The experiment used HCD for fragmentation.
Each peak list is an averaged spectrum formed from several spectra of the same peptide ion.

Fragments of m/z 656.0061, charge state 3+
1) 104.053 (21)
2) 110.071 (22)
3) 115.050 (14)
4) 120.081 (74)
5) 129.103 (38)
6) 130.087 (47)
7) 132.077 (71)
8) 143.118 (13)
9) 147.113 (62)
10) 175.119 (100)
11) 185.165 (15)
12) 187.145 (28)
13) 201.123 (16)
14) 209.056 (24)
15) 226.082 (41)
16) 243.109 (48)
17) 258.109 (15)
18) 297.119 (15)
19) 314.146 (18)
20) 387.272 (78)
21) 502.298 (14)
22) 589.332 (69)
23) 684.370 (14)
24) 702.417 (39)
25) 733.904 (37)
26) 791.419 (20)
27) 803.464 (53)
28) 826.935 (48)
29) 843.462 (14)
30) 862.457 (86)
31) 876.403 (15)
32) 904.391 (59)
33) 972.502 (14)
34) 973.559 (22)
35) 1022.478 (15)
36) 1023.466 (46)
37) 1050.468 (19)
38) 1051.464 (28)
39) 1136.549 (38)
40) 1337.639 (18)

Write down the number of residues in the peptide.
Residues: 19.

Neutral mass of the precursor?
1964.996 Da, where the mass equals 3 times (m/z − 1.00728).

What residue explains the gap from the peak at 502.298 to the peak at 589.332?
A gap of 87.034 fits serine (S), residue mass 87.032.

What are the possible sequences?
NQAADVLAGMGLTISDLVR, carrying a sodium ion in place of a proton (+21.982 Da) at an undetermined site
Confidence: very high, 99%

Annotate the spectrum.
104.053	immonium M
175.119	y(1)
201.123	int IS
209.056	int AD[+21.9819]
226.082	b(2)-NH3
243.109	b(2)
297.119	b(3)-NH3
314.146	b(3)
387.272	y(3)
502.298	y(4)
589.332	y(5)
702.417	y(6)
791.419	y(15)++
803.464	y(7)
826.935	y(16)++
862.457	y(17)++
1022.478	a(11)
1050.468	b(11)

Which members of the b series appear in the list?
b2, b3 and b11.

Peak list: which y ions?
y1, y3, y4, y5, y6, y7, y15, y16 and y17.